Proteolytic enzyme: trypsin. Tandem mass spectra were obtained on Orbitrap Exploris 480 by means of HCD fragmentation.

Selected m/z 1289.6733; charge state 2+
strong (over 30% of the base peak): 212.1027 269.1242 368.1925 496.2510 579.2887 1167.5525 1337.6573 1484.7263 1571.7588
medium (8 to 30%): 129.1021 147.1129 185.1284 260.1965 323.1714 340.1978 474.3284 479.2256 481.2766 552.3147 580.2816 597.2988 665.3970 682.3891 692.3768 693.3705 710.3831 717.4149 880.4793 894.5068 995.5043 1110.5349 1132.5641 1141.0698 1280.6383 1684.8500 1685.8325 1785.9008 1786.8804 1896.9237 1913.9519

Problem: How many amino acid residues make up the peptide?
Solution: Peptide length = 24 residues.

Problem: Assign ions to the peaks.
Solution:
* 129.1021 = y1-H2O
* 147.1129 = y1
* 185.1284 = b2
* 212.1027 = internal-PN
* 260.1965 = y2
* 269.1242 = internal-PNG
* 368.1925 = internal-PNGV
* 474.3284 = y4
* 496.2510 = internal-PNGVQ
* 597.2988 = internal-PNGVQT
* 665.3970 = b7
* 717.4149 = y6
* 880.4793 = y7
* 894.5068 = b9
* 995.5043 = y8
* 1110.5349 = y9
* 1132.5641 = y21-NH3++
* 1141.0698 = y21++
* 1167.5525 = y10
* 1280.6383 = y11
* 1337.6573 = y12
* 1484.7263 = y13
* 1571.7588 = y14
* 1684.8500 = y15
* 1785.9008 = y16
* 1896.9237 = y17-NH3
* 1913.9519 = y17

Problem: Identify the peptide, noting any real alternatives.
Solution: IAIPNGVQTISFGLGDDYNETILK - high, 99%